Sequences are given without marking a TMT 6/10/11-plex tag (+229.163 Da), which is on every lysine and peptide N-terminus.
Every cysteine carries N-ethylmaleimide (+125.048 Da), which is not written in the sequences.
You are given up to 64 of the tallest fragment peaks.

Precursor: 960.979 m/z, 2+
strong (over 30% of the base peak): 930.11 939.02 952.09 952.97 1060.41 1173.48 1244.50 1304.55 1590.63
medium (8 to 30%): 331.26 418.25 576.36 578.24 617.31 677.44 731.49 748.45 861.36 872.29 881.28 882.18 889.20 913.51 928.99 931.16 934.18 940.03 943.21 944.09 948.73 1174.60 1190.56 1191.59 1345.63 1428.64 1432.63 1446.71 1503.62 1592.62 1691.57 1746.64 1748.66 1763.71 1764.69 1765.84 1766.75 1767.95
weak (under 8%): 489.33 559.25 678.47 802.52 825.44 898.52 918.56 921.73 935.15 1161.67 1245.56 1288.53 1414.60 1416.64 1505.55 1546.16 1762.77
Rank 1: TSAQNCTLATTWNR
Confidence in the match: 99%
Mods: only the fixed ones
Elemental formula: C78[13C]4H130N23[15N]O27S
Monoisotopic mass: 1919.9363 Da
Bond coverage: 11 of 13
Protein match: Large ribosomal subunit protein mL37 (Mrpl37, Q921S7)
Order taken from the database: C6-T7, W12-N13
Explained peaks: {"331.26": "b_1", "418.25": "b_2", "489.33": "b_3", "559.25": "y_4-NH3", "576.36": "y_4", "617.31": "b_4", "677.44": "y_5", "678.47": "y_5 isotope", "731.49": "b_5", "748.45": "y_6", "861.36": "y_7", "952.09": "p-H2O(2+)", "1060.41": "b_7", "1173.48": "b_8", "1174.60": "b_8 isotope", "1190.56": "y_9", "1191.59": "y_9 isotope", "1244.50": "b_9", "1245.56": "b_9 isotope", "1304.55": "y_10", "1345.63": "b_10", "1414.60": "y_11-H2O", "1428.64": "b_11-H2O", "1432.63": "y_11", "1446.71": "b_11", "1503.62": "y_12", "1590.63": "y_13", "1746.64": "b_13"}

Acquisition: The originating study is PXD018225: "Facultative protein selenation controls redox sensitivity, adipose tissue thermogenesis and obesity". The sample was obtained from Mus musculus. The sample was digested using trypsin. The peptide ions were fragmented by CID; the mass spectrometer was LTQ Orbitrap Velos. The fragment scans are low resolution (about ±0.5 m/z).